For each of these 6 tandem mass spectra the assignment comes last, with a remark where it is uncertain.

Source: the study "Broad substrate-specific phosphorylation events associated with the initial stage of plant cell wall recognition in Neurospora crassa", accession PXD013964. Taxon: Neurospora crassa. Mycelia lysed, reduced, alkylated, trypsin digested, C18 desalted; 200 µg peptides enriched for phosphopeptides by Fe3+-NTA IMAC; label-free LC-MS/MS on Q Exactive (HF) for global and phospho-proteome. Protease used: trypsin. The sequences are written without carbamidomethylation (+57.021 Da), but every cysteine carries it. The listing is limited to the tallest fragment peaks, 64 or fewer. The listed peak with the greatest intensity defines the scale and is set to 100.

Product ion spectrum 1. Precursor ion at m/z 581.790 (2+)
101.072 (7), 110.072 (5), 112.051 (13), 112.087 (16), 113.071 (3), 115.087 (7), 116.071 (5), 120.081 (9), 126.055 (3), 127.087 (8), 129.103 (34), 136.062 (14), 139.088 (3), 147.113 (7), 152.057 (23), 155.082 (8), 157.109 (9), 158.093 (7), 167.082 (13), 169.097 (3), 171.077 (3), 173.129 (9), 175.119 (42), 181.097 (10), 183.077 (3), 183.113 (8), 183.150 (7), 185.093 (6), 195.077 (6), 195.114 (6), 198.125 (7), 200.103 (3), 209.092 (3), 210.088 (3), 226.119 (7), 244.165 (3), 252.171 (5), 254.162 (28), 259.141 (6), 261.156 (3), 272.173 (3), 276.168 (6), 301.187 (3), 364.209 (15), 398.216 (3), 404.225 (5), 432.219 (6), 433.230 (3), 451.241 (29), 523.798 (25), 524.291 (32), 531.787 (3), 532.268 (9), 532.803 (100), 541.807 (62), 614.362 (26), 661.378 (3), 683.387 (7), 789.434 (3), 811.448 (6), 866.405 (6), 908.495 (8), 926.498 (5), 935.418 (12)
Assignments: 532.803 is parent-H3PO4++ | 175.119 is y1 | 451.241 is b4-H3PO4 | 254.162 is b2 | 614.362 is y5 | 112.087 is imm. R-NH3 | 364.209 is b3-H2O | 157.109 is y1-H2O | 908.495 is y8-H3PO4 | 683.387 is y6-H3PO4 | 101.072 is imm. Q | 158.093 is y1-NH3 | 276.168 is y2 | 259.141 is y2-NH3 | 811.448 is y7-H3PO4 | 404.225 is y3 | 661.378 is b6-H3PO4 | 789.434 is b7-H3PO4
Rank 1: RPQS(+79.97)PIQTR [99%]
From protein: Uncharacterized protein (NCU00241, Q7RZX0)

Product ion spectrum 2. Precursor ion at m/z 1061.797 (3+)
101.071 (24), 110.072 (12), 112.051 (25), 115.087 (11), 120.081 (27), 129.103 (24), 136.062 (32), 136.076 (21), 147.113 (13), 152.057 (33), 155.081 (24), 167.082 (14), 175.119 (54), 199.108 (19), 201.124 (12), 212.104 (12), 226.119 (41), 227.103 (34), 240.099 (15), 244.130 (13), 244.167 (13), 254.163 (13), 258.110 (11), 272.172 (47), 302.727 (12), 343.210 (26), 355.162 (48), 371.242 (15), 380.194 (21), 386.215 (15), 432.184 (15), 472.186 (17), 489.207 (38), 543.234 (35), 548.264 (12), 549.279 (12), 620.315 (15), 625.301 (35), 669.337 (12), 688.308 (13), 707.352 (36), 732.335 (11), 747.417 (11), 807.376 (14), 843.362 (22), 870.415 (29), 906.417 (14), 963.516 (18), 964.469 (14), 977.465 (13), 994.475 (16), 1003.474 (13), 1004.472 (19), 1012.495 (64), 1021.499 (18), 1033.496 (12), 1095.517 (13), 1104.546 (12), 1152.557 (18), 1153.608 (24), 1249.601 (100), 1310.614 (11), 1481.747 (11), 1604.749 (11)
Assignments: 1249.601 is y11 | 175.119 is y1 | 355.162 is int. PEQ | 272.172 is y2 | 226.119 is int. APG | 489.207 is int. PGYGN | 707.352 is y6 | 625.301 is y11++ | 870.415 is y7 | 120.081 is imm. F | 101.071 is a1 | 136.076 is imm. Y | 380.194 is int. PGPQ | 1152.557 is y10 | 994.475 is b10-H3PO4 | 386.215 is y3 | 620.315 is y5 | 240.099 is b2-NH3 | 254.163 is y2-H2O | 1095.517 is y9 | 548.264 is y9++ | 549.279 is y4
Rank 1: QQS(+79.97)PGPQFAAPGYGNPEQPGPQYSAYNPR [60%]; alternatively QQSPGPQFAAPGY(+79.97)GNPEQPGPQYSAYNPR [25%]
Same sequence; the site is what is uncertain.
From protein: pH-response regulator protein palI/prr-5 (prr-5, Q7SFN5)

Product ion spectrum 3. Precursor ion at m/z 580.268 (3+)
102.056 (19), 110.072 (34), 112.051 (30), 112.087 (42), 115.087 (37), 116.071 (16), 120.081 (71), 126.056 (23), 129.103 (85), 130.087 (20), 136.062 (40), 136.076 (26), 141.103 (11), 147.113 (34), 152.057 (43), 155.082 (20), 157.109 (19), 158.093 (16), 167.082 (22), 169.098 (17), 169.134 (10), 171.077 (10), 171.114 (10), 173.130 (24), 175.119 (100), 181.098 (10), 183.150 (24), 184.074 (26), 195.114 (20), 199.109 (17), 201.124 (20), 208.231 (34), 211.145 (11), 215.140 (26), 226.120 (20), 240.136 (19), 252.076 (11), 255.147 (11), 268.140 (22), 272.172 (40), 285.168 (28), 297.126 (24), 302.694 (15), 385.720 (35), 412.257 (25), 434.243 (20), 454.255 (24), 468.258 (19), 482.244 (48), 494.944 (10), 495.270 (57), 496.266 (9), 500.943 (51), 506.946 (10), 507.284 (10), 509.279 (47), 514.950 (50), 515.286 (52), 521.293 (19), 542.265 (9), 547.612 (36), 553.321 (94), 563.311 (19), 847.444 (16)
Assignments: 175.119 is y1 | 112.087 is imm. R-NH3 | 547.612 is parent-H3PO4+++ | 385.720 is y6++ | 285.168 is b2 | 268.140 is b2-NH3 | 521.293 is b4-NH3 | 157.109 is y1-H2O | 158.093 is y1-NH3
Rank 1: QRPRS(+79.97)PS(+79.97)PDRNIR [90%]
From protein: DUF8035 domain-containing protein (NCU00627, Q7SI25)

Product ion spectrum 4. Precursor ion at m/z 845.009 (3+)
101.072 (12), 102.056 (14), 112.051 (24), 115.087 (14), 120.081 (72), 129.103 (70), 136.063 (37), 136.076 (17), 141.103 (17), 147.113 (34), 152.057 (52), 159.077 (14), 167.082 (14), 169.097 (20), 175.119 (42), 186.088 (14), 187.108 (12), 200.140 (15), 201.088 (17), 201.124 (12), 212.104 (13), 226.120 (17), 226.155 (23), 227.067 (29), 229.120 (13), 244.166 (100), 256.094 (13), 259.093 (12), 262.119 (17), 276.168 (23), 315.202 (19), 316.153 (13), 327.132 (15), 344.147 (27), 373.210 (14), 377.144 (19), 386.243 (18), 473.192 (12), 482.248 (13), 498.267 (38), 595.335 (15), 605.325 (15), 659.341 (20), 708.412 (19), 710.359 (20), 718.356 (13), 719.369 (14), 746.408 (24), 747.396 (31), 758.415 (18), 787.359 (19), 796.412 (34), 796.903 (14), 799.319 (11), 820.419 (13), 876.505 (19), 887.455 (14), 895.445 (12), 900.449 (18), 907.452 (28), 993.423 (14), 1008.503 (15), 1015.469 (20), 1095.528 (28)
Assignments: 244.166 is y2 | 129.103 is y1-H2O | 147.113 is y1 | 226.155 is y2-H2O | 659.341 is y7 | 315.202 is y3 | 386.243 is y4 | 758.415 is y8 | 887.455 is y9 | 102.056 is imm. E
Rank 1: S(+79.97)DVEENT(+79.97)VPASEEVEVSADAAPK [40%]; alternatively SDVEENT(+79.97)VPAS(+79.97)EEVEVSADAAPK [35%]; alternatively S(+79.97)DVEENTVPAS(+79.97)EEVEVSADAAPK [15%]
Same sequence; the site is what is uncertain.
From protein: 40S ribosomal protein S12 (NCU06432, Q7RV74)

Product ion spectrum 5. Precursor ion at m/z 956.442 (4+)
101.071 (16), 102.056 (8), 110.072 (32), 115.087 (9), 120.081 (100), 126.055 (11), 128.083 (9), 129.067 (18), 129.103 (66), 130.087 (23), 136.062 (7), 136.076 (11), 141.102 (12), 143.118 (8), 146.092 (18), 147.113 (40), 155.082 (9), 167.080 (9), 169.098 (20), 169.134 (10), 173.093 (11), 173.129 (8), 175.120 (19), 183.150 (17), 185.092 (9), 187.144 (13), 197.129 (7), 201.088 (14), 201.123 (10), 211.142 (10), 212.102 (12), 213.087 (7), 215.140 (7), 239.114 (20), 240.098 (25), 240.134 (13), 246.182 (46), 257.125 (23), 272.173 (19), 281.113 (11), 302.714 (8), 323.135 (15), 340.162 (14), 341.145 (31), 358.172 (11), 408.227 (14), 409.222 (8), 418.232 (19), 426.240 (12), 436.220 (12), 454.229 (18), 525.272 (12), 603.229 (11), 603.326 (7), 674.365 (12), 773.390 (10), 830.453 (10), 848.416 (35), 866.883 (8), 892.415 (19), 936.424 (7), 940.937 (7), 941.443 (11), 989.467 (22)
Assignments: 120.081 is imm. F | 129.103 is y1-H2O | 246.182 is y2 | 147.113 is y1 | 848.416 is y8 | 110.072 is imm. H | 341.145 is b3-NH3 | 240.098 is b2-NH3 | 130.087 is y1-NH3 | 257.125 is b2 | 989.467 is y19++ | 239.114 is b2-H2O | 169.098 is int. PA | 892.415 is y17++ | 418.232 is y4 | 454.229 is b4-NH3 | 101.071 is a1 | 340.162 is b3-H2O | 201.088 is int. AE | 187.144 is int. TI-CO | 525.272 is b5-NH3 | 141.102 is int. PA-CO | 173.093 is int. AE-CO | 136.076 is imm. Y | 358.172 is b3 | 941.443 is y18++ 13C | 167.080 is int. PS-H2O | 185.092 is int. PS | 102.056 is imm. E | 940.937 is y18++ | 213.087 is int. PD | 197.129 is int. TI-H2O | 215.140 is int. TI
Rank 1: QQTIAAAEYQRPHS(+79.97)PSPPPPDTETTGHPAFDGDVK [50%]; alternatively QQTIAAAEYQRPHSPS(+79.97)PPPPDTETTGHPAFDGDVK [35%]; alternatively anything else [15%]
Same sequence; the site is what is uncertain.
From protein: Uncharacterized protein (NCU05219, V5IP34)

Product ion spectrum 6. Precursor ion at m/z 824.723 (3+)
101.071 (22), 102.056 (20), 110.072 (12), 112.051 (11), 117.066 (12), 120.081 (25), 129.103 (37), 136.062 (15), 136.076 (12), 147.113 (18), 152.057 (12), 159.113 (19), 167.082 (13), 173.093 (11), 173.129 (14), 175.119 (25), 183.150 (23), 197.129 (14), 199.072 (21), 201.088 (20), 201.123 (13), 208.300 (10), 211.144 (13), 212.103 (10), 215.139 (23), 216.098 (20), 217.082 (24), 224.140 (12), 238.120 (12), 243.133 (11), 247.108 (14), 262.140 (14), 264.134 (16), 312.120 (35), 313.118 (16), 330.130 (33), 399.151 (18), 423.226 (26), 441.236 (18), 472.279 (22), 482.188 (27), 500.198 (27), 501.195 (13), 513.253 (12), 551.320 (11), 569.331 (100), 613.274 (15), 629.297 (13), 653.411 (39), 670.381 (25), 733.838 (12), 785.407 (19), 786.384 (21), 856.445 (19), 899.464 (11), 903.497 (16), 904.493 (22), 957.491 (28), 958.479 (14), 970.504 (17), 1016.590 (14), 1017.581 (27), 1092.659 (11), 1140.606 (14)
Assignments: 569.331 is y5 | 129.103 is y1-H2O | 957.491 is y9 | 423.226 is int. PPLD | 670.381 is y6 | 472.279 is y4 | 101.071 is a1 | 785.407 is y7 | 856.445 is y8 | 147.113 is y1 | 970.504 is y19-NH3++ | 264.134 is a2 | 262.140 is y2 | 136.076 is imm. Y | 551.320 is y5-H2O
Rank 1: QYGS(+79.97)PLSSSSLSQLTADTPPLDK [30%]; alternatively QYGSPLS(+79.97)SSSLSQLTADTPPLDK [15%]; alternatively QYGSPLSSSSLS(+79.97)QLTADTPPLDK [10%]; alternatively QYGSPLSSSS(+79.97)LSQLTADTPPLDK [10%]; alternatively anything else [35%]
Same sequence; the site is what is uncertain.